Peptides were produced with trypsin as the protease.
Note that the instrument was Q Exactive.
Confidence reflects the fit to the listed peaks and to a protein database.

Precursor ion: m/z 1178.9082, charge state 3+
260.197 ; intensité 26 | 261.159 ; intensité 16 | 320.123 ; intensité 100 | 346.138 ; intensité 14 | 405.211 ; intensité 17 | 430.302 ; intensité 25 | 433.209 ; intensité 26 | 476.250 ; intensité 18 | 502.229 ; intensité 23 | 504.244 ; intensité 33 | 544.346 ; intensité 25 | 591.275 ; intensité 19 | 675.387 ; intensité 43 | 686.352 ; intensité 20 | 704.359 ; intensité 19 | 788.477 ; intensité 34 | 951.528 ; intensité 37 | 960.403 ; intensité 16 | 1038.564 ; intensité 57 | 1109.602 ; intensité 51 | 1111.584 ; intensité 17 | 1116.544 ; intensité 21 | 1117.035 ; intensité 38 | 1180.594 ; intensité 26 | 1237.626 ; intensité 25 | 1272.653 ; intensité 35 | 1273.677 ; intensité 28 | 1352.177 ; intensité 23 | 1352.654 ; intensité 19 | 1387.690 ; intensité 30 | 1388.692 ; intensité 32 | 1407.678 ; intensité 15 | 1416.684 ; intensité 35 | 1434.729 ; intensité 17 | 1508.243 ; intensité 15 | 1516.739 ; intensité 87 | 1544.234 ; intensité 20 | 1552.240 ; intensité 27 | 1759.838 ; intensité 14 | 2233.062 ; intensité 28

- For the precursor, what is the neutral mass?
  3533.703 Da, obtained as 3 × (m/z − 1.00728).

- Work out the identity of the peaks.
  260.20	y2
430.30	y4
544.35	y5
675.39	y6
788.48	y7
951.53	y8
1038.56	y9
1109.60	y10
1272.65	y11
1387.69	y12
1516.74	y13
1116.54	y20(2+)
1180.59	y21(2+)
320.12	b3
433.21	b4
504.24	b5
591.28	b6
704.36	b7
1407.68	y25-NH3(2+)
686.35	b7-H2O
1759.84	b17-NH3
405.21	a4
476.25	a5
261.16	int. FL
1388.69	y12+i

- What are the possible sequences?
  GDFLASLENDIKPAFGTNQEDYASYIMNGIIK, 99%

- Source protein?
  Vesicle-fusing ATPase (NSF, P46459, Homo sapiens), residues 478 to 509; number of other genes with the same peptide: 1.